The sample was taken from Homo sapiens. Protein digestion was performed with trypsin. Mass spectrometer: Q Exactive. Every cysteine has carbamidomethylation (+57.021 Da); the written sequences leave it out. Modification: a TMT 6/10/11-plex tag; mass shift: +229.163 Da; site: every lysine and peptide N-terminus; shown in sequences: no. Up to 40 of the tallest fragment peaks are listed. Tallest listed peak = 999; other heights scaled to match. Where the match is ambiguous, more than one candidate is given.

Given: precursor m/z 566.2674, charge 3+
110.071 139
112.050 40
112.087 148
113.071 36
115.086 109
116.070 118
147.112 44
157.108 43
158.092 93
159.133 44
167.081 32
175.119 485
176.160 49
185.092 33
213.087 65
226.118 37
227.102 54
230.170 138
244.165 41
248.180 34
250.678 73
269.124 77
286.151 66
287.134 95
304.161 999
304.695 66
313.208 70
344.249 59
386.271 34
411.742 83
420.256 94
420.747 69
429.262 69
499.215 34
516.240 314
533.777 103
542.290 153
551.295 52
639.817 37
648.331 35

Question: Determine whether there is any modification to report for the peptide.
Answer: Yes, it has phosphorylation on T3.

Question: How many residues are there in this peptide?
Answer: Residue count: 11.

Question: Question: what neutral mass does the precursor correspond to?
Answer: First m/z − 1.00728, then × 3: 1695.780 Da.

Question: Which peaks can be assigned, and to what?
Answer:
175.119 y1 +R
304.161 y2 +E
516.240 y4 +PD
386.271 b1 +R
157.108 y1-H2O
158.092 y1-NH3
286.151 y2-H2O
287.134 y2-NH3
499.215 y4-NH3
313.208 b3-H3PO4++
420.256 b5-H3PO4++
542.290 b7-H3PO4++
648.331 b9-H3PO4++
185.092 int. DP-CO
213.087 int. DP
112.087 Imm-R-NH3
230.170 intact tag

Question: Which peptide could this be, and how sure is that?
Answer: RRT(+79.97)VDEDPDER
Confidence in the match: 99%

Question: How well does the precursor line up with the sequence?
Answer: The expected m/z is 566.2666, making the error +1.4 ppm.

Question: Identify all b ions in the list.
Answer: b1.

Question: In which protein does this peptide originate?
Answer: Cyclic AMP-dependent transcription factor ATF-7 (ATF7, P17544), residues 324 to 334.

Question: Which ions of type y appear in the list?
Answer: y1, y2 and y4.